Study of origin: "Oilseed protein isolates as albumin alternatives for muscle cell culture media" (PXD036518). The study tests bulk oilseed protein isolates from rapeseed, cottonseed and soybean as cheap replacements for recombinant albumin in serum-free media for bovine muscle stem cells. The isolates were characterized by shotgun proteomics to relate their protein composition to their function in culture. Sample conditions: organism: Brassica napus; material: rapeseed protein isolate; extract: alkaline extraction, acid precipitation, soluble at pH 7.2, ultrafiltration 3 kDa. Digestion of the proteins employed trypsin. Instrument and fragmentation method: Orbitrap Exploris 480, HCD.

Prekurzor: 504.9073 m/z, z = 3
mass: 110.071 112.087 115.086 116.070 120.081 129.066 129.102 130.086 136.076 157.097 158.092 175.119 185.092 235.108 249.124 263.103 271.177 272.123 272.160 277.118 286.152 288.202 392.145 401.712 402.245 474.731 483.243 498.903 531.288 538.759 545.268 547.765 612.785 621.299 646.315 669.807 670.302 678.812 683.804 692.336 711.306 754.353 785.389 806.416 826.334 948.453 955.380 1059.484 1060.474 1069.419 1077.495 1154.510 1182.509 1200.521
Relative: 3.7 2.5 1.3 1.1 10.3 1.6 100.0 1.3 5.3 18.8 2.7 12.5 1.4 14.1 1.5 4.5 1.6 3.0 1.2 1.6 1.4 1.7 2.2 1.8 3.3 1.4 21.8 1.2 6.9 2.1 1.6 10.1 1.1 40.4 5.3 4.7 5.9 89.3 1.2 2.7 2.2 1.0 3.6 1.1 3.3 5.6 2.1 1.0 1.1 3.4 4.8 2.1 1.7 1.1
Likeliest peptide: GVDFEYRDENLR
Probability: 0.99
Molecular formula: C65H97N19O23 | Calculated mass: 1511.7005 Da | Matched intensity: 91% | Bond coverage: 10 of 11 | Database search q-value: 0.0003 | Precursor neutral mass: 1511.700 Da | Residues the ladder does not order: G1-V2
Interpreted peaks: [(175.119, "y1 +R"), (288.202, "y2 +L"), (402.245, "y3 +N"), (531.288, "y4 +E"), (646.315, "y5 +D"), (401.712, "y6(2+) +R"), (483.243, "y7(2+) +Y"), (547.765, "y8(2+) +E"), (621.299, "y9(2+) +F"), (678.812, "y10(2+) +D"), (157.097, "b2 +GV"), (272.123, "b3 +D"), (669.807, "b11(2+)"), (158.092, "y1-NH3"), (271.177, "y2-NH3"), (785.389, "y6-NH3"), (948.453, "y7-NH3"), (474.731, "y7-NH3(2+)"), (1077.495, "y8-NH3"), (538.759, "y8-H2O(2+)"), (612.785, "y9-NH3(2+)"), (670.302, "y10-NH3(2+)"), (129.102, "a2"), (498.903, "precursor-H2O(3+)"), (235.108, "int(DF-CO)"), (249.124, "int(FE-CO)"), (263.103, "int(DF)"), (277.118, "int(FE)"), (392.145, "int(DFE)"), (112.087, "Imm-R-NH3"), (120.081, "Imm-F"), (136.076, "Imm-Y")]